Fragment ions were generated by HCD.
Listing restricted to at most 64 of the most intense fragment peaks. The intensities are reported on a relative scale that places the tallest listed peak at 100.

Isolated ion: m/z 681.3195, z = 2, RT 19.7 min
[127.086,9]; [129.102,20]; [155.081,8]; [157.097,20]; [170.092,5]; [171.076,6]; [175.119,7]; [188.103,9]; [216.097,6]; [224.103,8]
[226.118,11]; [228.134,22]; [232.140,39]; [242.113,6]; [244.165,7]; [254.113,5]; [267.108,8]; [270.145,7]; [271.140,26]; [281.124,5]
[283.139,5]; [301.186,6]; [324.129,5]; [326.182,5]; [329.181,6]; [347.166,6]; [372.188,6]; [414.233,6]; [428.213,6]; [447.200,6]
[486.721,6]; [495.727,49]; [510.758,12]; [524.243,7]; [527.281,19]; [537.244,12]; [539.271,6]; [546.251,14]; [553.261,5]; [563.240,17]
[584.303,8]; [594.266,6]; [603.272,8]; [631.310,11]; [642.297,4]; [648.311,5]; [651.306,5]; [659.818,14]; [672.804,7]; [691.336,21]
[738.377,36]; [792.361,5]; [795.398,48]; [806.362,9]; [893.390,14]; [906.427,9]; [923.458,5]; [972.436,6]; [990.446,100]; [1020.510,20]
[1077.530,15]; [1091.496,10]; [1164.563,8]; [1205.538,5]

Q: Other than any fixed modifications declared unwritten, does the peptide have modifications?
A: Yes. Present: carbamylation on the N-terminus.

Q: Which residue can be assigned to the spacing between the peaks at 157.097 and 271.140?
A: Delta = 114.043; match: asparagine (N) (residue mass 114.043).

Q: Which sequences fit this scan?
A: (carb)-LNTPSDKSEDGR
Posterior probability: 99%

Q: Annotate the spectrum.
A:
* 990.45 = y9
* 495.73 = y9++
* 232.14 = y2
* 271.14 = b2
* 691.34 = y6
* 129.10 = a1
* 157.10 = b1
* 563.24 = y5
* 893.39 = y8
* 546.25 = y10++
* 537.24 = y10-H2O++
* 1091.50 = y10
* 806.36 = y7
* 188.10 = int(NT-CO)
* 603.27 = y11++
* 175.12 = y1
* 672.80 = precursor-NH3++
* 216.10 = int(NT)
* 972.44 = y9-H2O
* 347.17 = y3
* 447.20 = y8++
* 486.72 = y9-H2O++
* 372.19 = b3
* 594.27 = b11++
* 428.21 = int(PSDK)
* 1205.54 = y11
* 254.11 = b2-NH3

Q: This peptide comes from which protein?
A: Transmembrane protein 70, mitochondrial (TMEM70, Q9BUB7), residues 82 to 93.

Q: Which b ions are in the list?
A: b1, b2, b3 and b11.

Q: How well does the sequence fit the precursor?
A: The computed m/z is 681.3182; the error is therefore +1.9 ppm.

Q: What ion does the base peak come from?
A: m/z 990.446 is y9: the last 9 residues (PSDKSEDGR), charge 1+.